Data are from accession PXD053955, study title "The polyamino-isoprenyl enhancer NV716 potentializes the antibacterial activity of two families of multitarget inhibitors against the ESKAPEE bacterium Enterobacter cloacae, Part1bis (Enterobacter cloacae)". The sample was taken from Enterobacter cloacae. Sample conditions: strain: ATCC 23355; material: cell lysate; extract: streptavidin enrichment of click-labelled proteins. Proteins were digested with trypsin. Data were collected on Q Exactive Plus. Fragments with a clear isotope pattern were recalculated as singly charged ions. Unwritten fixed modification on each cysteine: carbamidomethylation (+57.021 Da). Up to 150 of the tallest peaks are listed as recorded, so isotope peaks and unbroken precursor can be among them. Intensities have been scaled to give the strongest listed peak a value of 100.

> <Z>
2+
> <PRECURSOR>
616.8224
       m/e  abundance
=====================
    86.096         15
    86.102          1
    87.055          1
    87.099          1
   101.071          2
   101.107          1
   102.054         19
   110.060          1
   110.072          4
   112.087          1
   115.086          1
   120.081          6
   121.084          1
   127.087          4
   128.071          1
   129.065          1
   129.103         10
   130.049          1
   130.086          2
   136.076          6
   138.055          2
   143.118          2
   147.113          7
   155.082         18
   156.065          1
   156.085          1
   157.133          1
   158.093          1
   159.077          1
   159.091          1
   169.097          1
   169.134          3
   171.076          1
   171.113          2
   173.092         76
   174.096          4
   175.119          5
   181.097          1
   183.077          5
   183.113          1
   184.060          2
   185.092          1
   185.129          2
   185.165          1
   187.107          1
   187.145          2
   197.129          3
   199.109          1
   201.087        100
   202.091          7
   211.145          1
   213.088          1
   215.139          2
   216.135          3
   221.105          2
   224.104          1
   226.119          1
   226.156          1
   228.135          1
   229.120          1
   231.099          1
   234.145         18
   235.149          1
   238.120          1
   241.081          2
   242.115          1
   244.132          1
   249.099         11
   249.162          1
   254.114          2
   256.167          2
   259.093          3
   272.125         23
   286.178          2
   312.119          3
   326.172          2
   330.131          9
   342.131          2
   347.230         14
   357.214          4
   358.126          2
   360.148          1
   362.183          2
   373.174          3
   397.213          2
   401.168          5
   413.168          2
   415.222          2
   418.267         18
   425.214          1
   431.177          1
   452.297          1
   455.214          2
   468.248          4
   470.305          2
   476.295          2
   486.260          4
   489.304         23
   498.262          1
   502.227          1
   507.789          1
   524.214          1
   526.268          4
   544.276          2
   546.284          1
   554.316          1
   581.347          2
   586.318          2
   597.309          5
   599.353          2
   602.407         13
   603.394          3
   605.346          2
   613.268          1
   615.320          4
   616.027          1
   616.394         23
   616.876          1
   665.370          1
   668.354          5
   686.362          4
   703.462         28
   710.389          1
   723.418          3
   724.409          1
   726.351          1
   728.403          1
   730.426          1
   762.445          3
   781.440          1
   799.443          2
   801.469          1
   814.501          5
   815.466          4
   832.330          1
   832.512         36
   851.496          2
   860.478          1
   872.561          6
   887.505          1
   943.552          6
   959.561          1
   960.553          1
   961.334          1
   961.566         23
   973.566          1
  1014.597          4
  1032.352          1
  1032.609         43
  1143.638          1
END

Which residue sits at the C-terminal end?
Lysine, K.

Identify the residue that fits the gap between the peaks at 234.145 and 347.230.
The difference is 113.085, which corresponds to leucine or isoleucine (L/I), residue mass 113.084.

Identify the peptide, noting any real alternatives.
#1 AEAEETLAALSK (high)

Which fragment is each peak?
86.096 = imm(L/I), 87.099 = imm(L/I) M+1, 101.107 = imm(K), 102.054 = imm(E), 129.103 = y1-H2O, 130.086 = y1-NH3, 147.113 = y1, 157.133 = int. LA-CO, 173.092 = a2, 174.096 = a2 M+1, 183.077 = b2-H2O, 185.129 = int. LA, 187.145 = int. TL-CO, 197.129 = int. TL-H2O, 201.087 = b2, 202.091 = b2 M+1, 213.088 = int. ET-H2O, 215.139 = int. TL, 216.135 = y2-H2O, 231.099 = int. ET, 234.145 = y2, 235.149 = y2 M+1, 241.081 = int. EE-H2O, 244.132 = a3, 254.114 = b3-H2O, 256.167 = int. LAA, 259.093 = int. EE, 272.125 = b3, 286.178 = int. TLA, 312.119 = int. EAE-H2O, 330.131 = int. EAE, 347.230 = y3, 357.214 = int. TLAA, 373.174 = a4, 401.168 = b4, 415.222 = int. ETLA, 418.267 = y4, 431.177 = int. AEET, 489.304 = y5

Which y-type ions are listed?
y1, y2, y3, y4 and y5.

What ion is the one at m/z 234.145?
Identity of m/z 234.145: y2 - the last 2 residues (SK), charge 1+.

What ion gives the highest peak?
The peak at m/z 201.087 belongs to b2, i.e. the first 2 residues (AE), charge 1+.